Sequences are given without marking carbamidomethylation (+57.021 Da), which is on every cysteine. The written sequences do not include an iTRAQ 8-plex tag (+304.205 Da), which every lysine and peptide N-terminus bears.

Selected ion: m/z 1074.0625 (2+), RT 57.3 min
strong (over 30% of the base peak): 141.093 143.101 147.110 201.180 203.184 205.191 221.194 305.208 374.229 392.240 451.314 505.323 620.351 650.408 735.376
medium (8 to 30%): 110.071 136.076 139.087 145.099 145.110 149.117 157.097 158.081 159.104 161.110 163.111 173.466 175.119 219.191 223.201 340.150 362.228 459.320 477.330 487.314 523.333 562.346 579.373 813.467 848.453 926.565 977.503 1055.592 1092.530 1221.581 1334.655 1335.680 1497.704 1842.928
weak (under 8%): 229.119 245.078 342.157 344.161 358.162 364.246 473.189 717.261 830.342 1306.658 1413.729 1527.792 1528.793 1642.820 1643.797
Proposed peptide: SIDDLEDELYAQK
Match confidence: secure
Modifications: only the fixed ones | Theoretical neutral mass: 2146.1255 Da | Precursor error: -7.0 ppm | Bonds covered: 12 of 12 | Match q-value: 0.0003 | Measured neutral mass: 2146.110 Da | Order taken from the database: none
Matched peaks: 392.240 b1+ | 620.351 b3+ | 451.314 y1+ | 735.376 b4+ | 505.323 b2+ | 650.408 y3+ | 305.208 cleaved tag | 1092.530 b7+ | 1221.581 b8+ | 136.076 imm Y | 487.314 b2-H2O+ | 562.346 y2-NH3+ | 813.467 y4+ | 477.330 a2+ | 579.373 y2+ | 1334.655 b9+ | 848.453 b5+ | 1055.592 y6+ | 977.503 b6+ | 1497.704 b10+ | 926.565 y5+ | 1528.793 y10+ 13C | 229.119 int(ID) | 1306.658 a9+ | 1642.820 y11+ | 364.246 a1+ | 1527.792 y10+

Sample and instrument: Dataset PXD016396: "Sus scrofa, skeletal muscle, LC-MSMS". The sample was taken from Sus scrofa domesticus. The proteins had been digested by trypsin. Acquisition: HCD on Orbitrap Fusion.